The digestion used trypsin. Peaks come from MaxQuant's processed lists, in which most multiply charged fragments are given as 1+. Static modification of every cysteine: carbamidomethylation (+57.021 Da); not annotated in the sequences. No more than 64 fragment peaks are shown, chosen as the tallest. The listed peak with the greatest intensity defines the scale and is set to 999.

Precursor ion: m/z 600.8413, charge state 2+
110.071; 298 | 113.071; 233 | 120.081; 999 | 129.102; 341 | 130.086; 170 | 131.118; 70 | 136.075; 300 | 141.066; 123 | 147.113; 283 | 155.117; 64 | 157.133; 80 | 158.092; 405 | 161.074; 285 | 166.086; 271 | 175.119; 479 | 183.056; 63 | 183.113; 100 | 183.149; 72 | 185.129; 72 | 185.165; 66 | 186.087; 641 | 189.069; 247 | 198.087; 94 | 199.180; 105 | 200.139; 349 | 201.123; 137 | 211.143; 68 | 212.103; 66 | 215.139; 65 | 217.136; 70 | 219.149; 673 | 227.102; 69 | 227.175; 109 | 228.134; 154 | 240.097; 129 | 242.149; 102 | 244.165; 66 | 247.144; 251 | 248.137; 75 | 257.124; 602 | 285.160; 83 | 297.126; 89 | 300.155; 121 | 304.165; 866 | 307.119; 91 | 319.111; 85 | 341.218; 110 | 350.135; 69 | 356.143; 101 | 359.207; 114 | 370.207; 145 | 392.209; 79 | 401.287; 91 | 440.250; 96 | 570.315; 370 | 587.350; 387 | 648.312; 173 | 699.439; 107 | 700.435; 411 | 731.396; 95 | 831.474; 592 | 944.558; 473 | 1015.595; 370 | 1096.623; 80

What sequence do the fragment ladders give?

A neutral mass of 1199.668 Da follows from the precursor at m/z 600.8413 with charge 2+.

y ladder as read from the C-terminus, with water plus a proton (19.018) as the base:
y1 175.119: +156.101 = R
y3 401.287: +226.168 = perhaps L/I + L/I
y? 587.350: +186.063 = a gap that could be W, or A + D, or E + G
y? 700.435: +113.085 = L/I
y? 831.474: +131.039 = M
y? 944.558: +113.084 = L/I
y? 1015.595: +71.037 = A
MH+ exceeds the last y ion by 185.08, corresponding to a gap that could be A + N, or G + Q

b series | from N-terminus | start H+ (1.007):
b2 186.087: +185.080 = a gap that could be A + N, or G + Q
b3 257.124: +71.037 = A
b4 370.207: +113.083 = L/I

These singly charged ions give only part of the sequence: [185.080]ALML[186.063][226.168]R. Each L may be isoleucine.

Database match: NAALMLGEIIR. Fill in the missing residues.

Gap 185.080 -> NA (185.080)
Gap 186.063 -> GE (186.064)
Gap 226.168 -> II (226.168)
Whole peptide: calculated 1199.670 Da, measured 1199.668.

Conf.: 0.99
Peak labels: 158.092 a2, 175.119 y1, 186.087 b2, 240.097 b3-NH3, 257.124 b3, 300.155 int(LGE), 370.207 b4, 401.287 y3, 587.350 y5, 700.435 y6, 831.474 y7, 944.558 y8, 1015.595 y9